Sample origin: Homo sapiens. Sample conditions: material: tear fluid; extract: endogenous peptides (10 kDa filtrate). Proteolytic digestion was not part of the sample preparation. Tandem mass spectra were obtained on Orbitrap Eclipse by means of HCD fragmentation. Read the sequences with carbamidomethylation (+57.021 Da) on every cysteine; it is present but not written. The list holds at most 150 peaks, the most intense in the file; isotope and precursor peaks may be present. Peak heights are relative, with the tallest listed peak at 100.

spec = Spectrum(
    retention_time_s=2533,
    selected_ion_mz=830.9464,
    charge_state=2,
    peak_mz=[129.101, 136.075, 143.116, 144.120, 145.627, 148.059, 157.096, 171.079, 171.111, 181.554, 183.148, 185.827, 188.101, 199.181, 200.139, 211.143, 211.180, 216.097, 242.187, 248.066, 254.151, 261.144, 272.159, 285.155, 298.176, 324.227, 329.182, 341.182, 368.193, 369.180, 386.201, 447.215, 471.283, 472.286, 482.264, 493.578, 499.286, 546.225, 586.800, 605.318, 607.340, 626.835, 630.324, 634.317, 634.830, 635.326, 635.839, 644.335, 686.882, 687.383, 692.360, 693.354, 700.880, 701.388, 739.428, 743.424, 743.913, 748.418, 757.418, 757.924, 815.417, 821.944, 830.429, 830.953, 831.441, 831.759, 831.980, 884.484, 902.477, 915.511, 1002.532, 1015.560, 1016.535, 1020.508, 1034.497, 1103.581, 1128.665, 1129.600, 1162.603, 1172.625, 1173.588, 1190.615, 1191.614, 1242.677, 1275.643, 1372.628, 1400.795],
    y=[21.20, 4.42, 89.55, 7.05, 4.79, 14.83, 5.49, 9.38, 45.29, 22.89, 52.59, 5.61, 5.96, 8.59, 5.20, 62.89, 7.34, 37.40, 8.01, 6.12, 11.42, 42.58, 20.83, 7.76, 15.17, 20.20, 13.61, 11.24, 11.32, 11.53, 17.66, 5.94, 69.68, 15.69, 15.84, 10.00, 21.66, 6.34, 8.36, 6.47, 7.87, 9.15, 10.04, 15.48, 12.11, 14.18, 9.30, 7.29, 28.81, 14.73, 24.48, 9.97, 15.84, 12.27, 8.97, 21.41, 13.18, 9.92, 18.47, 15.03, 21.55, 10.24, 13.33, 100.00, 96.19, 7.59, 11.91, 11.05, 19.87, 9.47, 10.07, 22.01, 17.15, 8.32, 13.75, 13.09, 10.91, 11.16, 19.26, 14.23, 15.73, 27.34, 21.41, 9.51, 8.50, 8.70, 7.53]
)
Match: GITNLKKCSTSPLLE (confidence 99%)
Modified residues: only the fixed ones
Formula: C71H125N19O24S
Monoisotopic mass: 1659.8866 Da
Intensity explained: 54%
Cleavages seen: 12 of 14
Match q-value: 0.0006
Source protein: Lactotransferrin (LTF, P02788)
Order not fixed by the main ion series: G1-I2, K7-C8
Peak identities: {"143.12": "a_2", "471.28": "y_4", "211.14": "PL internal", "183.15": "PL-28 internal", "171.11": "b_2", "261.14": "y_2", "216.10": "TN internal", "1190.62": "b_11", "692.36": "b_13-17(2+)", "499.29": "b_5", "1191.61": "b_11 iso1", "272.16": "b_3", "324.23": "PLL internal", "1162.60": "y_10", "757.42": "b_14(2+)", "386.20": "b_4", "482.26": "b_5-17", "700.88": "b_13(2+)", "1173.59": "b_11-17", "472.29": "y_4 iso1", "298.18": "SPL internal", "757.92": "b_14(2+) iso1", "148.06": "y_1", "1034.50": "y_9", "329.18": "ITN internal", "1103.58": "b_10", "369.18": "b_4-17", "254.15": "b_3-18", "368.19": "b_4-18", "821.94": "p-18(2+)", "1002.53": "b_9", "748.42": "b_14-18(2+)", "915.51": "b_8", "586.80": "b_11-18(2+)", "242.19": "LK internal", "644.34": "b_12(2+)", "144.12": "a_2 iso1", "248.07": "CS internal", "188.10": "TN-28 internal"}